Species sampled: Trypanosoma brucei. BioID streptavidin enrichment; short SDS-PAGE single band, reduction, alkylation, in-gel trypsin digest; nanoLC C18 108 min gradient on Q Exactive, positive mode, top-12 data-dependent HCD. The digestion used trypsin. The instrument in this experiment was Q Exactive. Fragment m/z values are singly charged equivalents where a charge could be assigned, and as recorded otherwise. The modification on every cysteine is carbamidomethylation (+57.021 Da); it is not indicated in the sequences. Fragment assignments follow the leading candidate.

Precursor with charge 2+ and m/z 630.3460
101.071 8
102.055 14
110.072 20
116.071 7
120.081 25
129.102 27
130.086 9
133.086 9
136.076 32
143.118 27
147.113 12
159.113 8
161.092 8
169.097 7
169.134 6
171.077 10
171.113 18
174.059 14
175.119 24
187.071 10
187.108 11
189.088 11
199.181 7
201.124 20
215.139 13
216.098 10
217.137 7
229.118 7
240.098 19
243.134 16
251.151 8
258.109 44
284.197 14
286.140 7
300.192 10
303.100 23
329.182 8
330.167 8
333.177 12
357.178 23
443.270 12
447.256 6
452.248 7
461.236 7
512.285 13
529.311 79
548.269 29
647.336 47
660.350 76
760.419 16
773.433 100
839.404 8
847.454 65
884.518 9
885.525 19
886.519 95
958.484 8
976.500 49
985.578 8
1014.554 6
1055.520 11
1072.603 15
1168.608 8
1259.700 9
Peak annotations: 147.113 is y1 +K, 333.177 is y3 +GE, 461.236 is y4 +Q, 548.269 is y5 +S, 647.336 is y6 +V, 760.419 is y7 +I, 847.454 is y8 +S, 976.500 is y9 +E, 171.113 is b2 +GL, 284.197 is b3 +I, 129.102 is y1-H2O, 130.086 is y1-NH3, 958.484 is y9-H2O, 143.118 is a2, 300.192 is internal SIV, 330.167 is internal IES, 101.071 is imm Q, 102.055 is imm E
Likeliest peptide: GLIESIVSQGEK
Confidence: 99%
Modified residues: none | Elemental formula: C54H94N14O20 | Monoisotopic mass: 1258.6769 Da | Mass error: +0.4 ppm | Share of listed intensity explained: 30% | Backbone bonds with an ion: 9 of 11 | Source protein: Dynamin, putative (Tb03.48K5.290, Q582R3) | Residues: 533-544 | Precursor neutral mass: 1258.677 Da | Residues the ladder does not order: G1-L2, G10-E11